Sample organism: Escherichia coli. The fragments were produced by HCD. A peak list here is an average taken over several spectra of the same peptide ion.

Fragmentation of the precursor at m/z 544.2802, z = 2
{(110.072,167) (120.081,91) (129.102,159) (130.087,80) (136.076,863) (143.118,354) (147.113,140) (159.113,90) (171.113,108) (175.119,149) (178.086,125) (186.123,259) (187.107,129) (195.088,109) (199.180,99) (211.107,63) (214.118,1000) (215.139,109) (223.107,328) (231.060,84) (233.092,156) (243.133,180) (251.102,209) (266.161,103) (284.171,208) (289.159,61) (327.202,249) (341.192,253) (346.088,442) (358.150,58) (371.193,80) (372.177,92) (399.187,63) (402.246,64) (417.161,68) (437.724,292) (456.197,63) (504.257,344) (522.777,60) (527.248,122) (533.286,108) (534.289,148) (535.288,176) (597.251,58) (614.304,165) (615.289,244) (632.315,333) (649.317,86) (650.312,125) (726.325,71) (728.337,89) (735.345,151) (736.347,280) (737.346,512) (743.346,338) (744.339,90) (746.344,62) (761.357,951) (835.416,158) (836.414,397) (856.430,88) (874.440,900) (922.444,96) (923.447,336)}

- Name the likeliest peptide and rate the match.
  [Carbamyl]-GILEQYGHK
Est. probability: 99%
Lower-ranked matches: none close

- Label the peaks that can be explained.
  214.118 (b(2)), 761.357 (y(6)), 874.440 (y(7)), 136.076 (imm Y), 504.257 (y(4)), 743.346 (y(6)-H2O), 632.315 (y(5)), 437.724 (y(7)++), 186.123 (a(2)), 341.192 (y(3)), 327.202 (b(3)), 615.289 (y(5)-NH3), 284.171 (y(2)), 243.133 (LE internal), 110.072 (imm H), 129.102 (y(1)-H2O), 147.113 (y(1)), 195.088 (GH internal), 215.139 (LE-CO internal), 266.161 (y(2)-H2O), 372.177 (y(6)-H2O++), 744.339 (y(6)-H2O isotope), 856.430 (y(7)-H2O), 371.193 (LEQ internal), 130.087 (y(1)-NH3), 358.150 (YGH internal)

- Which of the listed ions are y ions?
  y1, y2, y3, y4, y5, y6 and y7.

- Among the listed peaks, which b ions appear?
  b2 and b3.

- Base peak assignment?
  The annotation at m/z 214.118 is b(2), which stands for the first 2 residues (GI), charge 1+.

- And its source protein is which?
  Pyruvate formate-lyase 1-activating enzyme (pflA, P0A9N4), residues 235 to 243.